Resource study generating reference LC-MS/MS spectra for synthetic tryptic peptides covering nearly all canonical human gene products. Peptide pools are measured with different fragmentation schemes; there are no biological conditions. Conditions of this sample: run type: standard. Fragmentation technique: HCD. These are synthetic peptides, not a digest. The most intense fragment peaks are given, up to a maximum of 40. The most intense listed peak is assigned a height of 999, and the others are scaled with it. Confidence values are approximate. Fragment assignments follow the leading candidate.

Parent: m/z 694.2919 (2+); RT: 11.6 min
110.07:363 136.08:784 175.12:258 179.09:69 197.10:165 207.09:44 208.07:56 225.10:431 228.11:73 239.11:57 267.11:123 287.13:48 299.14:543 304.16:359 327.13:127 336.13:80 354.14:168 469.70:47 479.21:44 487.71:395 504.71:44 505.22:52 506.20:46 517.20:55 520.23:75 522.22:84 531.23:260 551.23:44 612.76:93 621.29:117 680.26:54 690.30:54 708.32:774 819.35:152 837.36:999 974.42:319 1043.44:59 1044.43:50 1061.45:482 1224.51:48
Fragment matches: 175.12 y1, 304.16 y2, 520.23 y4, 621.29 y5, 708.32 y6, 837.36 y7, 974.42 y8, 487.71 y8++, 1061.45 y9, 531.23 y9++, 1224.51 y10, 612.76 y10++, 327.13 b2, 551.23 b4, 680.26 b5, 287.13 y2-NH3, 690.30 y6-H2O, 819.35 y7-H2O, 1043.44 y9-H2O, 1044.43 y9-NH3, 522.22 y9-H2O++, 299.14 a2, 197.10 internal-SH-CO, 207.09 internal-SH-H2O, 225.10 internal-SH, 239.11 internal-HE-CO, 267.11 internal-HE, 336.13 internal-SHE-H2O, 354.14 internal-SHE, 517.20 internal-YSHE, 110.07 imm. H, 136.08 imm. Y
Putative IDs:
* YYSHESTSEER - 99%
Chemical formula: C58H82N16O24 | Monoisotopic mass: 1386.5688 Da | Share of listed intensity explained: 95% | Bonds covered: 9 of 10 | Order not fixed by the main ion series: S8-E9